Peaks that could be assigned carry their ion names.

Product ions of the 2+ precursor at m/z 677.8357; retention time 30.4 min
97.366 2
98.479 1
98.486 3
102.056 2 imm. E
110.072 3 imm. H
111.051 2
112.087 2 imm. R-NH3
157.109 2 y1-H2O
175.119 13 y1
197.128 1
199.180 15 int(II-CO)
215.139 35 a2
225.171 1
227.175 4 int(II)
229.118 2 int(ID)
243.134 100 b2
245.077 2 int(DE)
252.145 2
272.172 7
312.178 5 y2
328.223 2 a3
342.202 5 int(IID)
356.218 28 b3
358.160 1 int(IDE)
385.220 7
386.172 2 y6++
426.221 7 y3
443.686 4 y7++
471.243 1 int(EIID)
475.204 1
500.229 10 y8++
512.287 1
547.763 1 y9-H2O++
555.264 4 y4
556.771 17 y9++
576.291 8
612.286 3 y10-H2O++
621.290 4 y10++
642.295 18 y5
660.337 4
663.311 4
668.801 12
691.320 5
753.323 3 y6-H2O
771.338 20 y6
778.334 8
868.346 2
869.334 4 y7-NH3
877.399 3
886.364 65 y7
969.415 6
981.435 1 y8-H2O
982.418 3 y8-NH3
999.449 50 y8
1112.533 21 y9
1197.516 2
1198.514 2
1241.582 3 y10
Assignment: LEIIDESENHR (confident)
Modified residues: none | Calculated mass: 1353.6525 Da | Precursor mass error: +3.2 ppm | Intensity explained: 85% | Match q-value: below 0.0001 | Order not fixed by the main ion series: none

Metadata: The material is from Paracoccus denitrificans SD1. Sample conditions: material: cells. Enzymatic digestion was performed using trypsin. Data were collected with HCD fragmentation on Orbitrap Exploris 480.